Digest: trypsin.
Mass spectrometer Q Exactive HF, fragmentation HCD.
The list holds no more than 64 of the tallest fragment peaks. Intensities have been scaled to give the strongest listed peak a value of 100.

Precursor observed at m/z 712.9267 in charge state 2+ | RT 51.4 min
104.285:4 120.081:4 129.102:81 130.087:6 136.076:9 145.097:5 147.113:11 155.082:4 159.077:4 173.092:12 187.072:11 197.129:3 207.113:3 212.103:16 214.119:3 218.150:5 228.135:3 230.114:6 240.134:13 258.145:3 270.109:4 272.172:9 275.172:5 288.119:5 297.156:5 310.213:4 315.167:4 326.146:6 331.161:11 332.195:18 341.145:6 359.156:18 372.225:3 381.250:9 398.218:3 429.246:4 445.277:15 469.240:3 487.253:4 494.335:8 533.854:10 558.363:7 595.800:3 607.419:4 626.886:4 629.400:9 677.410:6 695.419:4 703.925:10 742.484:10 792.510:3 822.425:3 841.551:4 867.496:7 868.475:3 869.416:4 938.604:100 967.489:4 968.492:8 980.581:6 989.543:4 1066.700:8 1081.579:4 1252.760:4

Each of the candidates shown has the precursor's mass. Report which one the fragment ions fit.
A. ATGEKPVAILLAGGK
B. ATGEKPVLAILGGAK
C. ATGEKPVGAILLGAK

B, ATGEKPVLAILGGAK.

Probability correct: 0.99
Interpreted peaks: 938.604 y10 | 129.102 y1-H2O | 359.156 b4 | 332.195 y4 | 212.103 b3-H2O | 445.277 y5 | 173.092 b2 | 147.113 y1 | 331.161 a4 | 187.072 int GE | 703.925 prec-H2O++ | 533.854 y11++ | 742.484 y8 | 381.250 int PVLA | 629.400 y7 | 494.335 int PVLAI | 1066.700 y11 | 867.496 b9 | 558.363 y6 | 980.581 b10 | 230.114 b3 | 677.410 y14++ | 130.087 y1-NH3 | 341.145 b4-H2O | 288.119 int TGE | 145.097 a2 | 275.172 y3 | 218.150 y2 | 487.253 b5 | 626.886 y13++ | 841.551 y9 | 607.419 int PVLAIL | 1252.760 y13 | 315.167 y4-NH3 | 159.077 int TG | 270.109 int TGE-H2O | 155.082 b2-H2O | 310.213 int PVL | 228.135 int LGG | 197.129 int PV | 469.240 b5-H2O | 258.145 y3-NH3